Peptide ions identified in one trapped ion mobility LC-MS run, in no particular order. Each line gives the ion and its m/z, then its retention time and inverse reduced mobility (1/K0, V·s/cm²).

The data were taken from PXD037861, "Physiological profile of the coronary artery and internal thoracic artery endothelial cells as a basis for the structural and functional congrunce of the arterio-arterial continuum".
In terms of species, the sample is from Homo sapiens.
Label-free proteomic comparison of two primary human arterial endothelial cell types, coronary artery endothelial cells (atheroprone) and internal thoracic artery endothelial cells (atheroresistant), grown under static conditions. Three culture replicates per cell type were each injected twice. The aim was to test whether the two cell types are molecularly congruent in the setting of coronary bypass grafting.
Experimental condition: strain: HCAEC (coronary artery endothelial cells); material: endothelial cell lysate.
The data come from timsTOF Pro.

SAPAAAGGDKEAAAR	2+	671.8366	6.7	1.039
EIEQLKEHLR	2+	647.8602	12.9	0.997
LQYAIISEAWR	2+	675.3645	31.4	1.001
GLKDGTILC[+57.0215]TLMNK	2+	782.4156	28.8	1.081
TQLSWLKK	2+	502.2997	16.9	0.872
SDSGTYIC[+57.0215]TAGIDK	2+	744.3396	17.2	1.019
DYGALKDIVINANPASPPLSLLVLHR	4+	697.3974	42.3	1.025
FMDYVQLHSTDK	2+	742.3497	20.1	1.063
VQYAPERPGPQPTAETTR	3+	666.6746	12.8	0.928
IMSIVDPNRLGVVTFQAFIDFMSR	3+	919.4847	47.3	1.197
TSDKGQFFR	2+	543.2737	11.0	0.892
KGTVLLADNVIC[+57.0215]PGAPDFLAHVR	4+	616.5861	33.4	0.925
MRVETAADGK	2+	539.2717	7.6	0.901
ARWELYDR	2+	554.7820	16.9	0.909
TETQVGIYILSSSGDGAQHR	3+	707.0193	25.7	1.012
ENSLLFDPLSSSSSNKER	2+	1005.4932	26.9	1.178
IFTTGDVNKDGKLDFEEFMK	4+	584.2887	31.2	0.910
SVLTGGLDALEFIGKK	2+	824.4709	35.8	1.170
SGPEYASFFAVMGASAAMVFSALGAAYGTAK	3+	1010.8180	47.9	1.238
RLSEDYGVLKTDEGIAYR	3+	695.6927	21.2	0.989
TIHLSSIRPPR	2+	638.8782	15.8	0.955
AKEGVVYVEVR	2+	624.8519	14.7	0.976
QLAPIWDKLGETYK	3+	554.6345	29.3	0.897
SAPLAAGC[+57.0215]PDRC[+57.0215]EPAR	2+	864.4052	10.9	1.132
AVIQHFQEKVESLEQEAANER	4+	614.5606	28.0	0.901
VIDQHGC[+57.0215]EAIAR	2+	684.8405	9.9	1.002
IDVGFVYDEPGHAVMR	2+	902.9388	26.9	1.190
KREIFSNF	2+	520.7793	18.0	0.863
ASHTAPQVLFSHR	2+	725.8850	13.9	1.051
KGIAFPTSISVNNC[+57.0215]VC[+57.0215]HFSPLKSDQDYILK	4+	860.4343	32.2	1.086
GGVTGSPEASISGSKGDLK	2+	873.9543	13.7	1.176
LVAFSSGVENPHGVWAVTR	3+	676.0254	27.7	1.002
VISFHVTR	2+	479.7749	15.8	0.861
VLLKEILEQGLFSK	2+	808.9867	36.9	1.114
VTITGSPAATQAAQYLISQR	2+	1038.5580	32.4	1.246
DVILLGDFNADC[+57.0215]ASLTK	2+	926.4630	35.2	1.152
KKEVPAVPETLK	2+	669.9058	12.3	0.994
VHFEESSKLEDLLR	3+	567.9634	26.3	0.895
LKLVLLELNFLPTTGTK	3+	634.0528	42.4	0.886
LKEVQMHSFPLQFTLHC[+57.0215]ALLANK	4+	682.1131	32.9	0.989
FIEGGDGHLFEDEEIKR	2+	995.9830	21.5	1.198
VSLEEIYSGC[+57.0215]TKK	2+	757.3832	20.9	1.095
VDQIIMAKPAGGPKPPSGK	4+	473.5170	15.2	0.876
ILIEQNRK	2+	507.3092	9.2	0.895
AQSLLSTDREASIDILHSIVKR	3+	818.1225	31.6	1.092
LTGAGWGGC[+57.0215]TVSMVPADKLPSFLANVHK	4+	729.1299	35.5	0.985
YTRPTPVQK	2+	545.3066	7.7	0.908
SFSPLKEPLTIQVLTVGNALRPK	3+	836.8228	37.9	1.153
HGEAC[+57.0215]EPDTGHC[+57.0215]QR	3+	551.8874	6.3	0.857
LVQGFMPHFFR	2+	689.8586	31.0	1.048
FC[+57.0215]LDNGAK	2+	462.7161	12.8	0.871
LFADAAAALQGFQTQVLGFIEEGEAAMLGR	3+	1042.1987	47.9	1.174
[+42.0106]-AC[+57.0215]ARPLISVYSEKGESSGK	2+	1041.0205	21.1	1.255
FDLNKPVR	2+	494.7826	13.6	0.865
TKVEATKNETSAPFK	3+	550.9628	9.5	0.890
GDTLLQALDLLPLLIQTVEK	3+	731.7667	47.8	1.024
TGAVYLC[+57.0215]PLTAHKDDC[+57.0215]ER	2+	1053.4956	18.0	1.222
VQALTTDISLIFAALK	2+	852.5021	47.1	1.214